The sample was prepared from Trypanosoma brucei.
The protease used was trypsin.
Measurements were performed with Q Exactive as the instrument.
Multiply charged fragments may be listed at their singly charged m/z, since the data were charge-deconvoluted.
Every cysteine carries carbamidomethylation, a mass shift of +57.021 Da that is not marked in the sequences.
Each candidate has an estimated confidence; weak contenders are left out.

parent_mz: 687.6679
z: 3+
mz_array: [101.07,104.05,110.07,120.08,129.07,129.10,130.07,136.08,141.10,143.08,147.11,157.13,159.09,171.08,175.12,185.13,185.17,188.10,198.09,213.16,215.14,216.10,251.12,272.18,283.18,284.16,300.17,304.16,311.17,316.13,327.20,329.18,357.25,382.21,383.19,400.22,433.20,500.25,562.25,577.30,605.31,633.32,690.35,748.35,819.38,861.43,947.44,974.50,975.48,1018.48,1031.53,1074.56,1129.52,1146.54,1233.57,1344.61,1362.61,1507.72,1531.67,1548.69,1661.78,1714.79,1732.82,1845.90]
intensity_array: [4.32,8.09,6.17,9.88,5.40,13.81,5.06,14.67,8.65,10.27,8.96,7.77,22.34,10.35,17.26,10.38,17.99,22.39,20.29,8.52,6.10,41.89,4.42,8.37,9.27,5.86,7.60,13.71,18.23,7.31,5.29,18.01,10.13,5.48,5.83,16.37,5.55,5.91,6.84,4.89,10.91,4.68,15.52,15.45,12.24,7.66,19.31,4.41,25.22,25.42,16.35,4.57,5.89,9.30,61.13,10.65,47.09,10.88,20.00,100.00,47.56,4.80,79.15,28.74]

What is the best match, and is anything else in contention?
NTIAIWESQAQEKEEER
Probability correct: 99%

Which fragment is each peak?
imm Q 101.07; int. IA-CO 157.13; imm W 159.09; y_1 175.12; int. IA 185.13; a_2 188.10; b_2-H2O 198.09; int. TI 215.14; b_2 216.10; int. IW-CO 272.18; int. IW 300.17; y_2 304.16; b_3-H2O 311.17; int. WE 316.13; b_3 329.18; b_4-H2O 382.21; b_4-NH3 383.19; b_4 400.22; y_3 433.20; int. AIWE 500.25; y_4 562.25; y_5 690.35; y_6 819.38; y_7 947.44; y_8 1018.48; y_9-NH3 1129.52; y_9 1146.54; y_10 1233.57; y_11-H2O 1344.61; y_11 1362.61; y_12-NH3 1531.67; y_12 1548.69; y_13 1661.78; y_14-H2O 1714.79; y_14 1732.82; y_15 1845.90

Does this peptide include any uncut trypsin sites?
1, on the C-terminal side of K13.

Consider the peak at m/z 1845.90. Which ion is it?
That peak, m/z 1845.90, is y_15: the last 15 residues (IAIWESQAQEKEEER), charge 1+.

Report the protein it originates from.
Protein kinase A regulatory subunit (Tb11.02.2210, Q385V6), residues 160 to 176.